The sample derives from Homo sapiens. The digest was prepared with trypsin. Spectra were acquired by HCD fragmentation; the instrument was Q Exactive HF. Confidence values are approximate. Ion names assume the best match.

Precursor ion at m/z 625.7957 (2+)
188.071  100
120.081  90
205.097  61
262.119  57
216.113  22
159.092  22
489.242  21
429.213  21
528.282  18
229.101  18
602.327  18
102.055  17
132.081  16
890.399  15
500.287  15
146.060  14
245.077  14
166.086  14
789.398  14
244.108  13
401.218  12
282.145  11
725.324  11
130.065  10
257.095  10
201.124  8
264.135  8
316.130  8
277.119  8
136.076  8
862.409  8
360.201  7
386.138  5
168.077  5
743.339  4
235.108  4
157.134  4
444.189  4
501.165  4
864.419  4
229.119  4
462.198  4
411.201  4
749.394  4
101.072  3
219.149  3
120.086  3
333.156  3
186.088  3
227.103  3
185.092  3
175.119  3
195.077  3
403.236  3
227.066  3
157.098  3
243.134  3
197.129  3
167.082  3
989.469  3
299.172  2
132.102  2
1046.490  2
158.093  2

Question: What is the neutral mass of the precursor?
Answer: 1249.577 Da, from (m/z − 1.00728) × 2.

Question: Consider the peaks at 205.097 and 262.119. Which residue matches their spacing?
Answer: A residue mass of 57.021, that of glycine (G), matches the observed gap of 57.022.

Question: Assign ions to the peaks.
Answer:
y1	205.097
y2	262.119
y7	789.398
b2	186.088
b3	333.156
b4	462.198
b7	743.339
b8	890.399
b9	989.469
b10	1046.490
y2-H2O	244.108
b2-H2O	168.077
b3-NH3	316.130
b4-H2O	444.189
b7-H2O	725.324
a1	101.072
a2	158.093
a8	862.409
int(PPS-H2O)	264.135
int(PPS)	282.145
int(PPSF)	429.213
int(PPSFV)	528.282
imm E	102.055
imm F	120.081
imm W	159.092

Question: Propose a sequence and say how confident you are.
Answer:
  QGFEPPSFVGW	almost certain, 99%

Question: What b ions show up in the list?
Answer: b2, b3, b4, b7, b8, b9 and b10.

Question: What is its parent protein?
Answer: Gelsolin (GSN, P06396), residues 749 to 759 (shared; other genes: 1).

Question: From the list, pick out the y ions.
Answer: y1, y2 and y7.

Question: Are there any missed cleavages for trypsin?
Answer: Zero missed sites.